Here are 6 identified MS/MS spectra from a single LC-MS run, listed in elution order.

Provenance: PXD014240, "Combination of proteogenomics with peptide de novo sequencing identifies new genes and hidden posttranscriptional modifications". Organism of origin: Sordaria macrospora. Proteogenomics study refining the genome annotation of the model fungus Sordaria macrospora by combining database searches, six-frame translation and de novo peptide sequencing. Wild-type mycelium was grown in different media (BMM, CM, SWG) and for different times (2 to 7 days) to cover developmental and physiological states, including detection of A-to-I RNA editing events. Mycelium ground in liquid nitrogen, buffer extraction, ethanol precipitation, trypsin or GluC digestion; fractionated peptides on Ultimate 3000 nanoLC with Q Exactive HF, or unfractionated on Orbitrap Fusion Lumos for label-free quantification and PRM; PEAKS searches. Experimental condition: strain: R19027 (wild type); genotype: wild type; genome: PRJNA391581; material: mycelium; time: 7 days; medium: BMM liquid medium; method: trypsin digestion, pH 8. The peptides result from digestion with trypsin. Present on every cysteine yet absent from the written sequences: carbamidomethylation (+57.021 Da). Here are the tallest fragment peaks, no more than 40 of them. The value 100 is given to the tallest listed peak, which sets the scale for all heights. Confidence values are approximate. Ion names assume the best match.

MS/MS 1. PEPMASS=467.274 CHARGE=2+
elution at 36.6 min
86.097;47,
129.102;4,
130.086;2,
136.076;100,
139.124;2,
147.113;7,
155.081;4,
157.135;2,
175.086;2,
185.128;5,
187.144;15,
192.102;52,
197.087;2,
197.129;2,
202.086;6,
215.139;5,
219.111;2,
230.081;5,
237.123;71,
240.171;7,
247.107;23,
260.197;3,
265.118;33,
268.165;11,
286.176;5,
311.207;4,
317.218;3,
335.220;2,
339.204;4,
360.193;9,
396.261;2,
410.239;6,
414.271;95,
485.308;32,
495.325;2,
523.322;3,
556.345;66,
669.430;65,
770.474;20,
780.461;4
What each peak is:
147.113: y1 +K
260.197: y2 +I
317.218: y3 +G
414.271: y4 +P
485.308: y5 +A
556.345: y6 +A
669.430: y7 +I
335.220: y7++
770.474: y8 +T
265.118: b2 +YT
129.102: y1-H2O
130.086: y1-NH3
396.261: y4-H2O
247.107: b2-H2O
360.193: b3-H2O
237.123: a2
155.081: PG internal
157.135: IA-CO internal
185.128: IA internal
187.144: TI-CO internal
197.129: TI-H2O internal
215.139: TI internal
268.165: PGI internal
286.176: TIA internal
339.204: APGI internal
86.097: immonium L/I
136.076: immonium Y
First choice: YTIAAPGIK - near certain, 99%

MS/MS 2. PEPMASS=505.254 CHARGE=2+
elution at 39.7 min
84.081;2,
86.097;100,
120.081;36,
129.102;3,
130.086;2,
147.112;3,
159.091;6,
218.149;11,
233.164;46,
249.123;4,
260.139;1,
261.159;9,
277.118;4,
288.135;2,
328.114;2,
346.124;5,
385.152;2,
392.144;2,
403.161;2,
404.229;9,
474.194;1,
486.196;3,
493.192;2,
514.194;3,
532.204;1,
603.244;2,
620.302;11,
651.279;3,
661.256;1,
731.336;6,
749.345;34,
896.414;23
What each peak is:
147.112: y1 +K
218.149: y2 +A
404.229: y3 +W
620.302: y5 +DT
749.345: y6 +E
896.414: y7 +F
261.159: b2 +IF
129.102: y1-H2O
130.086: y1-NH3
731.336: y6-H2O
233.164: a2
249.123: FE-CO internal
260.139: TW-CO internal
277.118: FE internal
288.135: TW internal
328.114: EDT-H2O internal
346.124: EDT internal
385.152: DTW-H2O internal
392.144: FED internal
403.161: DTW internal
474.194: DTWA internal
493.192: FEDT internal
532.204: EDTW internal
84.081: immonium K-NH3
86.097: immonium L/I
120.081: immonium F
159.091: immonium W
First choice: IFEDTWAK - near certain, 99%

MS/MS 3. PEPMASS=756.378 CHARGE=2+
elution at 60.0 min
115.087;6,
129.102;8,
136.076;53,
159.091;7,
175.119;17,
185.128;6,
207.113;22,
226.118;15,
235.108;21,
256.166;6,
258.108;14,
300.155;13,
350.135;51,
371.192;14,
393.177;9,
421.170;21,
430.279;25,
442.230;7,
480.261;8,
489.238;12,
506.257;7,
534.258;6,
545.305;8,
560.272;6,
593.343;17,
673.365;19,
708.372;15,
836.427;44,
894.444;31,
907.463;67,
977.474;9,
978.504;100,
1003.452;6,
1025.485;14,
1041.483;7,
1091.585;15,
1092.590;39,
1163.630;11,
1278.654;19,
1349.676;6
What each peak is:
175.119: y1 +R
430.279: y4 +ALA
545.305: y5 +D
673.365: y6 +Q
836.427: y7 +Y
907.463: y8 +A
978.504: y9 +A
1091.585: y10 +L
235.108: b2 +YA
350.135: b3 +D
421.170: b4 +A
534.258: b5 +L
207.113: a2
393.177: a4
185.128: AL internal
256.166: ALA internal
258.108: ADA internal
300.155: DAL internal
371.192: ADAL internal
136.076: immonium Y
First choice: YADALAAYQDALAR - near certain, 99%

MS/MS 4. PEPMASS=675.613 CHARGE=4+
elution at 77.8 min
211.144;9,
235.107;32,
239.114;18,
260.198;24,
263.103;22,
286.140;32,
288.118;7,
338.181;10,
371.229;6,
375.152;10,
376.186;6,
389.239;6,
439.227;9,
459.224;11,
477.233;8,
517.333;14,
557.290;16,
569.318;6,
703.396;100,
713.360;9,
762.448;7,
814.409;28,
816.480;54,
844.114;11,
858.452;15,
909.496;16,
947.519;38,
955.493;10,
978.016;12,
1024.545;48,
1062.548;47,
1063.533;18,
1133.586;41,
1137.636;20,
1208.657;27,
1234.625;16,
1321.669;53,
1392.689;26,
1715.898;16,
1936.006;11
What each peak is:
260.198: y2 +LK
389.239: y3 +E
517.333: y4 +K
703.396: y6 +GE
816.480: y7 +I
947.519: y8 +M
1062.548: y9 +D
1133.586: y10 +A
1234.625: y11 +T
1321.669: y12 +S
1392.689: y13 +A
1715.898: y16 +PLL
858.452: y16++
286.140: b3 +AVD
371.229: y3-H2O
1936.006: y18-H2O
211.144: PL internal
235.107: DF-CO internal
239.114: HT internal
263.103: DF internal
288.118: TAD internal
338.181: TVH internal
375.152: STAD internal
376.186: DFL internal
439.227: TVHT internal
477.233: DFLT internal
First choice: AVDFLTVHTPLLASTADMIGEKELK - near certain, 99%

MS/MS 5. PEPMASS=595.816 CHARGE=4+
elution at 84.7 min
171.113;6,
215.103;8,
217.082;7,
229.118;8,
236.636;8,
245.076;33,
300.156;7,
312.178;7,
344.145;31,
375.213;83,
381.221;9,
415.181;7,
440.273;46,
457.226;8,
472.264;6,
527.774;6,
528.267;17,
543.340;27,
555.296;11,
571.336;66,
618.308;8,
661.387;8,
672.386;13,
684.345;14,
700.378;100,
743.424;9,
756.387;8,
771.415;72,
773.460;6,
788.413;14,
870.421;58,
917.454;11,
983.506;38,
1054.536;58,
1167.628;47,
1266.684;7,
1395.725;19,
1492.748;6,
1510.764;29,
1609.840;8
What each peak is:
440.273: y3 +HRK
555.296: y4 +D
684.345: y5 +E
870.421: y6 +W
983.506: y7 +L
1054.536: y8 +A
527.774: y8++
1167.628: y9 +I
1266.684: y10 +V
1395.725: y11 +E
1510.764: y12 +D
1609.840: y13 +V
375.213: b3 +RFA
472.264: b4 +P
236.636: b4++
571.336: b5 +V
700.378: b6 +E
771.415: b7 +A
1492.748: y12-H2O
543.340: a5
672.386: a6
743.424: a7
171.113: AV internal
215.103: VD internal
217.082: DE-CO internal
229.118: VE internal
245.076: DE internal
344.145: VDE internal
415.181: EAVD internal
457.226: DEVI internal
First choice: RFAPVEAVDEVIALWEDHRK - near certain, 99%
Probable co-eluting peptide: ADLVAEAVVEGLDDAAVK [z=3] - b3 300.156, y6 618.308, y8 788.413, y9 917.454

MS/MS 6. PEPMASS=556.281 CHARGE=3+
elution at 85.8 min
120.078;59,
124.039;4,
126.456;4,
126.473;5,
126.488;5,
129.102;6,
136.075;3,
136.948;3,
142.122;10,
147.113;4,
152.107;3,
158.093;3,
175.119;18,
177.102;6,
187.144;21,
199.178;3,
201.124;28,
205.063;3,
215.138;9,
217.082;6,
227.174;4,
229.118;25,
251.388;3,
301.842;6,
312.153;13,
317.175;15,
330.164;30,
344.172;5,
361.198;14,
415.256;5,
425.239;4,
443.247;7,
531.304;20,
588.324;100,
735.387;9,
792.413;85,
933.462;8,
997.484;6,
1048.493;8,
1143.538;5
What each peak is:
175.119: y1 +R
361.198: y2 +W
531.304: y4 +GL
588.324: y5 +G
735.387: y6 +F
792.413: y7 +G
215.138: b2 +LT
330.164: b3 +D
443.247: b4 +I
158.093: y1-NH3
344.172: y2-NH3
312.153: b3-H2O
425.239: b4-H2O
187.144: a2
415.256: a4
199.178: IL-CO internal
201.124: DI-CO internal
205.063: GM[+15.9949] internal
217.082: TD internal
227.174: IL internal
229.118: DI internal
120.078: immonium F
First choice: LTDILDGM[+15.9949]GFGGLWR - near certain, 99%